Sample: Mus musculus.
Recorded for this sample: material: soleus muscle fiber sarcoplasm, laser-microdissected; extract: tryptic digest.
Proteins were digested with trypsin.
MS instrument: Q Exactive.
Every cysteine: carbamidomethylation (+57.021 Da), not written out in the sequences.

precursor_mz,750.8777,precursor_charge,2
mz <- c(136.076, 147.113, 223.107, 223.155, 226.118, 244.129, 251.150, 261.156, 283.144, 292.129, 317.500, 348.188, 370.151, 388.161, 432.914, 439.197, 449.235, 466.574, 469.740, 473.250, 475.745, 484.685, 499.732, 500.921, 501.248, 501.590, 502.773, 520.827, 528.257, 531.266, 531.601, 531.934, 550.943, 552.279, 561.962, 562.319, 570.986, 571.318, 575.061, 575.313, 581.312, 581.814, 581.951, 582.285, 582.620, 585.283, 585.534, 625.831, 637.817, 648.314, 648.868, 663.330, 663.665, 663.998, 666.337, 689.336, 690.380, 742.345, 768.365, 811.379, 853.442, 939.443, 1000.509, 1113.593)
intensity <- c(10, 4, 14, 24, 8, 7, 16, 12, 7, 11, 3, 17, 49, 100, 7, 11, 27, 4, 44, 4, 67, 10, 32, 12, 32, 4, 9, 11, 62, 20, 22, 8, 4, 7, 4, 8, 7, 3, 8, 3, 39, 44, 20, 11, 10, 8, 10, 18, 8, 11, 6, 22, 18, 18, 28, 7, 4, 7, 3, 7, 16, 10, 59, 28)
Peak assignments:
- Y immonium, 136.076
- y1+, 147.113
- a2+, 223.107
- y2-NH3+, 244.129
- y2+, 261.156
- y3+, 348.188
- b3-H2O+, 370.151
- b3+, 388.161
- int(FYQ), 439.197
- y4+, 449.235
- a4+, 473.250
- b4+, 501.248
- int(IFYQ), 552.279
- y5+, 562.319
- y10++, 625.831
- b5+, 648.314
- y6+, 690.380
- b6+, 811.379
- y7+, 853.442
- b7+, 939.443
- y8+, 1000.509
- y9+, 1113.593
Sequence: SYHIFYQITSNK 99%
Modified residues: none; Calculated monoisotopic mass: 1499.7409 Da; Intensity explained: 40%; Bond coverage: 10 of 11; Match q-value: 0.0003; Observed mass: 1499.741 Da